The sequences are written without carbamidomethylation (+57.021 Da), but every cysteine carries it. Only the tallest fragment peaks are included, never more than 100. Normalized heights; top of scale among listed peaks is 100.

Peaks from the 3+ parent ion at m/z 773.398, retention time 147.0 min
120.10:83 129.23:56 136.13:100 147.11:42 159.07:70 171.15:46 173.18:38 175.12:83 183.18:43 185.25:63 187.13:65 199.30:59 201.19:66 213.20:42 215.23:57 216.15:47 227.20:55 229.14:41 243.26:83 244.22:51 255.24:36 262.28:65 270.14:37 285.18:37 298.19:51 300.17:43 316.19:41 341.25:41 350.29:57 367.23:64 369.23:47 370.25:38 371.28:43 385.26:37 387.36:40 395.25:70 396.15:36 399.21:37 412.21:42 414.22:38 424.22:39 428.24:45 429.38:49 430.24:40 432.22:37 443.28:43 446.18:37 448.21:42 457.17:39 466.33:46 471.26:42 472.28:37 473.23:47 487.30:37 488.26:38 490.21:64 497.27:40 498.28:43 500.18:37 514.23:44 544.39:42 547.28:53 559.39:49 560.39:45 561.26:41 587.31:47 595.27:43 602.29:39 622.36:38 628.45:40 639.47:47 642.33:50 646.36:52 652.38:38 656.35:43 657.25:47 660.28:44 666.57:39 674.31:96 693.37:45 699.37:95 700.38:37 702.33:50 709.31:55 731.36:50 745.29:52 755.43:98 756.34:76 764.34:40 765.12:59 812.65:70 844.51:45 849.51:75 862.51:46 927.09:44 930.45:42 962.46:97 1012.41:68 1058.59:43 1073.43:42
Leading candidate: QQATAQTETSDALATQLTALQK
Confidence: about even, 45%
Alternatives: SQSLQEASTDVLDVLIQAGTNK via the M+1 peak - less likely, 10%
Different peptides fit this precursor.
Precursor neutral mass: 2317.172 Da
Assigned peaks for the first candidate: 147.11 (y1); 229.14 (a2); 300.17 (a3); 500.18 (b5); 930.45 (b18 2+)

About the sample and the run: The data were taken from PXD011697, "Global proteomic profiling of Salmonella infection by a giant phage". The sample is from Salmonella phage SPN3US. Sample details: material: cells; medium: M9CA medium with glucose. The protease used was trypsin. MS/MS acquired on Orbitrap Fusion Lumos. Fragments were measured at unit resolution, so match them within 0.5 m/z.